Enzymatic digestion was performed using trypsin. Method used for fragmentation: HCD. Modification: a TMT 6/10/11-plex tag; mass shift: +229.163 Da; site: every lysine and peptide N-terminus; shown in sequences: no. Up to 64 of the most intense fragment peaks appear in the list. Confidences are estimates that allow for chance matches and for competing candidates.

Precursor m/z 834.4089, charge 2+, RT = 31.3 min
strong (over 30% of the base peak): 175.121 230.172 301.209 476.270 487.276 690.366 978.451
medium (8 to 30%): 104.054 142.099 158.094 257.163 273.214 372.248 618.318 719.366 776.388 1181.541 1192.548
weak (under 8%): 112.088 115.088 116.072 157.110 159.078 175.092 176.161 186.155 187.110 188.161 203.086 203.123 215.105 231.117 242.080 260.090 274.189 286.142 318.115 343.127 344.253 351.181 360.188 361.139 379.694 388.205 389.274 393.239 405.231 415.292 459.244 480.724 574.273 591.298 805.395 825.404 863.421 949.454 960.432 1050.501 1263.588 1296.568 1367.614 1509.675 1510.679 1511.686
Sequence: AADMTGSDVDAMVR (very high)
Theoretical neutral mass: 1666.7857 Da
Intensity explained: 90%
Cleavages seen: 13 of 13
Neutral mass: 1666.803 Da
Residues whose order the peaks leave open: none
Annotation:
104.054 imm. M
112.088 imm. R-NH3
157.110 y1-H2O+
158.094 y1-NH3+
159.078 int(TG)
175.092 int(AM-CO)
175.121 y1+
187.110 int(DV-CO)
203.086 int(AM)
203.123 int(MV-CO)
215.105 int(DV)
230.172 cleaved tag
231.117 int(MV)
242.080 int(GSD-H2O)
257.163 y2-NH3+
260.090 int(GSD)
273.214 a1+
274.189 y2+
286.142 int(VDA)
301.209 b1+
318.115 int(ADM)
344.253 a2+
361.139 int(TGSD)
372.248 b2+
388.205 y3-NH3+
405.231 y3+
459.244 y4-NH3+
476.270 y4+
487.276 b3+
574.273 y5-NH3+
591.298 y5+
618.318 b4+
690.366 y6+
719.366 b5+
776.388 b6+
805.395 y7+
825.404 precursor-H2O++
863.421 b7+
949.454 y9+
960.432 b8-H2O+
978.451 b8+
1050.501 y10+
1181.541 y11+
1192.548 b10+
1263.588 b11+
1296.568 y12+
1367.614 y13+